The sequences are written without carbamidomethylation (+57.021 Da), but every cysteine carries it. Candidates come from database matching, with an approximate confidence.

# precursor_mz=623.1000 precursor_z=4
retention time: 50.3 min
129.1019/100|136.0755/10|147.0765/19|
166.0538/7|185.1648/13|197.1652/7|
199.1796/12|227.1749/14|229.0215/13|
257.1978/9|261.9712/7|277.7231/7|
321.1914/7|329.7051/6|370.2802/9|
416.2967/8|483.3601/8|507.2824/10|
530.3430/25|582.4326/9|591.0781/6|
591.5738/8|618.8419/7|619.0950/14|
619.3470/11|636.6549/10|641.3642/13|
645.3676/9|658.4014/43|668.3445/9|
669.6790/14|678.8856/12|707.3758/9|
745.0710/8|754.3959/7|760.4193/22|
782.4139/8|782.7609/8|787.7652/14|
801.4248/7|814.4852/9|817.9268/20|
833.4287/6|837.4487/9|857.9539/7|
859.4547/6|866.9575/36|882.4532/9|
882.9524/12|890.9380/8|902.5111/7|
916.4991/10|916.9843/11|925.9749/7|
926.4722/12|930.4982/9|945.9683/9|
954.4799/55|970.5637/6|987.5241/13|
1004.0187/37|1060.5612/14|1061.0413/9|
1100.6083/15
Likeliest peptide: KKLLVGSEDYGRDLTGVQNLRK (99%)
Formula: C108H185N33O34; Theoretical neutral mass: 2488.3762 Da; Mass error: -2.1 ppm; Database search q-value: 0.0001; Protein match: Spectrin alpha chain, non-erythrocytic 1 (SPTAN1, Q13813); Protein's organism: Homo sapiens; Order not shown by the fragments: G11-T15, L20-K22
Identified fragments: {"129.1019": "b2++", "136.0755": "imm(Y)", "199.1796": "LL-CO internal", "227.1749": "LL internal", "257.1978": "b2+", "321.1914": "y5-NH3++", "329.7051": "y5++", "370.2802": "b3+", "416.2967": "y3+", "483.3601": "b4+", "507.2824": "y13+++", "530.3430": "y4+", "582.4326": "b5+", "591.0781": "y21++++", "618.8419": "prec-NH3++++", "619.0950": "prec-NH3++++ iso1", "619.3470": "prec-NH3++++ iso2", "636.6549": "y17+++", "641.3642": "y5-NH3+", "658.4014": "y5+", "669.6790": "y18+++", "678.8856": "y12++", "707.3758": "y19+++", "745.0710": "y20+++", "760.4193": "y13++", "787.7652": "y21+++", "814.4852": "y7+", "817.9268": "y14++", "857.9539": "b16-H2O++", "866.9575": "b16++", "882.4532": "y15++", "882.9524": "y15++ iso1", "916.4991": "b17++", "925.9749": "y16++", "926.4722": "y16++ iso1", "945.9683": "y17-NH3++", "954.4799": "y17++", "970.5637": "b9+", "1004.0187": "y18++", "1060.5612": "y19++"}

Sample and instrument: Species of origin: Homo sapiens. The proteins underwent Lys-N digestion. Instrument = Orbitrap Eclipse; fragmentation = HCD.